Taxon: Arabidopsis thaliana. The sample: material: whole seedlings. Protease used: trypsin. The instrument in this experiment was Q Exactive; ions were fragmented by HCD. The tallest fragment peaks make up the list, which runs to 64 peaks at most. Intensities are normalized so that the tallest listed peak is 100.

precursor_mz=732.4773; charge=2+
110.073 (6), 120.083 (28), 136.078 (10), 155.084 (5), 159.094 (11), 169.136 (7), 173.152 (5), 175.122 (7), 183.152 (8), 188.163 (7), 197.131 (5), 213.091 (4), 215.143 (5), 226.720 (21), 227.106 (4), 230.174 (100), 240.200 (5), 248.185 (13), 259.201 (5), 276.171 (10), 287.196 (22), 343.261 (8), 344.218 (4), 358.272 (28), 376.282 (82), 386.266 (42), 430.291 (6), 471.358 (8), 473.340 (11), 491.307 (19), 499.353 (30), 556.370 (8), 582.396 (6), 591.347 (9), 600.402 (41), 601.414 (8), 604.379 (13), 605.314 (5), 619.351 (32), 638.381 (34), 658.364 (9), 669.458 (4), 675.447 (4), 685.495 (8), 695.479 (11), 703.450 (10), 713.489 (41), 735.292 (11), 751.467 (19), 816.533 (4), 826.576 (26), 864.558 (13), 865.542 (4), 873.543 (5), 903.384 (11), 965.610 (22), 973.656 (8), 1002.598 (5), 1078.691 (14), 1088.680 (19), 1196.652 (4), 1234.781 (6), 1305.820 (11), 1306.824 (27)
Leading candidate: (+229.16)-GVITLIFDK(+229.16)
Confidence in the match: 0.99
Theoretical neutral mass: 1462.9165 Da; Share of listed intensity explained: 66%; Bond coverage: 8 of 8; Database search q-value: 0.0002; Observed mass: 1462.940 Da; Residues the ladder does not order: none
Peaks accounted for:
ion	m/z
cleaved tag	230.174
y1+	376.282
b2+	386.266
b5+	713.489
b4+	600.402
y3+	638.381
b3+	499.353
a2+	358.272
immonium F	120.083
b6+	826.576
y6+	965.610
b1+	287.196
y4+	751.467
y2+	491.307
b8+	1088.680
y7+	1078.691
y5+	864.558
b5-H2O+	695.479
a3+	471.358
b4+ 13C	601.414
a5+	685.495
b7+	973.656
b4-H2O+	582.396
internal IT	215.143
a1+	259.201
internal IT-H2O	197.131